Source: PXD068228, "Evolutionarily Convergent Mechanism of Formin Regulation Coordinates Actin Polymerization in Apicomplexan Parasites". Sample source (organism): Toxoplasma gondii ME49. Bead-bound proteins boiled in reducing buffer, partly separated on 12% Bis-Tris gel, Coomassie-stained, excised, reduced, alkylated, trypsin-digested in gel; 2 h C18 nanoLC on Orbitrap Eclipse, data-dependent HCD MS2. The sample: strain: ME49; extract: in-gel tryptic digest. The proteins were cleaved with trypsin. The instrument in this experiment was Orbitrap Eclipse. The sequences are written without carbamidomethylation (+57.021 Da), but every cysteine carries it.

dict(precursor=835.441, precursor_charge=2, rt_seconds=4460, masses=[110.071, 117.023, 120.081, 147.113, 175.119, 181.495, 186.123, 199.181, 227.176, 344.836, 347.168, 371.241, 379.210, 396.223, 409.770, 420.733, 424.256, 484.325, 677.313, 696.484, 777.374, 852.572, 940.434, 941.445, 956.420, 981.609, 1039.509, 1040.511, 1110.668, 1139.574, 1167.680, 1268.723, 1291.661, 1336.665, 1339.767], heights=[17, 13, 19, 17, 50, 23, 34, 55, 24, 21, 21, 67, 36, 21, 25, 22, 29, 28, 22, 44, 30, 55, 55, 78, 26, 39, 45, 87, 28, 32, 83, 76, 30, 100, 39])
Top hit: SGGEATGEEGVLVLPVR
Est. probability: 99%
Mods: none | Explained intensity: 37% | Protein match: Cupin domain-containing protein (TGME49_213040, S8F8V9) | Precursor neutral mass: 1668.867 Da
Assigned peaks:
ion	m/z
y(11)	1167.68
y(12)	1268.72
y(3)	371.24
y(8)	852.57
y(1)	175.12
y(6)	696.48
y(9)	981.61
y(13)	1339.77
y(10)	1110.67
y(4)	484.33